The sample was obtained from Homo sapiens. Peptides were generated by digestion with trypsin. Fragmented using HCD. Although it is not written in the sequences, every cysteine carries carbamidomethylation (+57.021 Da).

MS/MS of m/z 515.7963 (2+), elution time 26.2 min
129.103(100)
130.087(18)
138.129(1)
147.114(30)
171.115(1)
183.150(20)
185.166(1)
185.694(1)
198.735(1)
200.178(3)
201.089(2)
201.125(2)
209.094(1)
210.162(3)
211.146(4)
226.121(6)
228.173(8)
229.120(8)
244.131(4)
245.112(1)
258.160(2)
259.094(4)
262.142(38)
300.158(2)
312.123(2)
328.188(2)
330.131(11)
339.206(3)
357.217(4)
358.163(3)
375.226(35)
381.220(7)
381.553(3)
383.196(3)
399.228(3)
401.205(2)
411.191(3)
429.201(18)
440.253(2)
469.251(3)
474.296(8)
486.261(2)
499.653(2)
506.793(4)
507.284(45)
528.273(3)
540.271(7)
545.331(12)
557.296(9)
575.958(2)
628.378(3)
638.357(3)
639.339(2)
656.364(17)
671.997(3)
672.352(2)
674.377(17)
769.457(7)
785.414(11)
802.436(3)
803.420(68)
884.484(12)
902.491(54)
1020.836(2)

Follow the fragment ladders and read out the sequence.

The precursor has m/z 515.7963 and charge 2+, which gives a neutral mass of 1029.578 Da.

y series (read from the C-terminus; start 19.018, water plus a proton):
y1 147.114: +128.096 = K
y2 262.142: +115.028 = D
y3 375.226: +113.084 = L/I
y4 474.296: +99.070 = V
y5 545.331: +71.035 = A
y6 674.377: +129.046 = E
y7 803.420: +129.043 = a mass that would fit E
y8 902.491: +99.071 = V
Final y -> MH+: 128.09 = K

b ions, from the N-terminus, starting at a proton (1.007):
b2 228.173: +227.166 = tentatively K + V, order unknown
b3 357.217: +129.044 = a mass that would fit E
b4 486.261: +129.044 = E
b5 557.296: +71.035 = A
b6 656.364: +99.068 = V
b7 769.457: +113.093 = L/I
b8 884.484: +115.027 = D
Whole peptide (MH+, less water) minus the last b ion: 128.09 = K

Combined: KV[129.044 Da]EAVLDK. These steps give only the mass of each gap. Any L could be I.

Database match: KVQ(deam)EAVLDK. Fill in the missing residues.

129.044: Q(deam), 129.043 by calculation
The peptide's calculated mass is 1029.571 Da.

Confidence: 0.99
Fragment assignments: 129.103 y1-H2O; 803.420 y7; 902.491 y8; 507.284 parent-NH3++; 262.142 y2; 375.226 y3; 147.114 y1; 429.201 internal-VQ(deam)EA; 130.087 y1-NH3; 674.377 y6; 656.364 b6; 545.331 y5; 884.484 b8; 330.131 internal-Q(deam)EA; 785.414 y7-H2O; 557.296 b5; 229.120 internal-VQ(deam); 474.296 y4; 228.173 b2; 540.271 b5-NH3; 769.457 b7; 357.217 b3; 211.146 b2-NH3; 506.793 parent-H2O++; 244.131 y2-H2O; 259.094 internal-Q(deam)E; 358.163 internal-VQ(deam)E; 339.206 b3-H2O; 210.162 b2-H2O; 399.228 internal-AVLD; 200.178 a2; 638.357 b6-H2O; 486.261 b4; 328.188 internal-VLD; 201.125 internal-VQ(deam)-CO; 639.339 b6-NH3; 201.089 internal-EA; 300.158 internal-EAV; 312.123 internal-Q(deam)EA-H2O; 171.115 internal-AV; 245.112 y2-NH3